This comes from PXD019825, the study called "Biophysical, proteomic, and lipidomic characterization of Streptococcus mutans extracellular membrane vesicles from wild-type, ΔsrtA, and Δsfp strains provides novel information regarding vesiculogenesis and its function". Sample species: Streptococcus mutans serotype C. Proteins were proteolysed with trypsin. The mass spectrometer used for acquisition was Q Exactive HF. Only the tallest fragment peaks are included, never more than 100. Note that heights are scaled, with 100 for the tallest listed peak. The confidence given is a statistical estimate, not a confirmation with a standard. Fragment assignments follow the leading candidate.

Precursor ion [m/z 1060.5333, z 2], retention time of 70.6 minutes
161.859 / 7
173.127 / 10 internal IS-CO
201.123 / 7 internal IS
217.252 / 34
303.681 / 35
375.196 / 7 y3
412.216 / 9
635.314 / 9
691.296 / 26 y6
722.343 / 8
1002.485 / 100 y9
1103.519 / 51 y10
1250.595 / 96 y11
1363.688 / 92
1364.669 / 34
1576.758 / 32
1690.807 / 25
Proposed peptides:
* TITGANGGVVFTPTISNDEAR | 90%
Calculated monoisotopic mass: 2119.0546 Da
Precursor error: -1.2 ppm
Bond coverage: 5 of 20
Source protein: Purine operon repressor (purR, Q8DVV6)
Organism: Streptococcus mutans
Measured neutral mass: 2119.052 Da
Residues the ladder does not order: T1-V10, P13-I15, S16-D18, E19-R21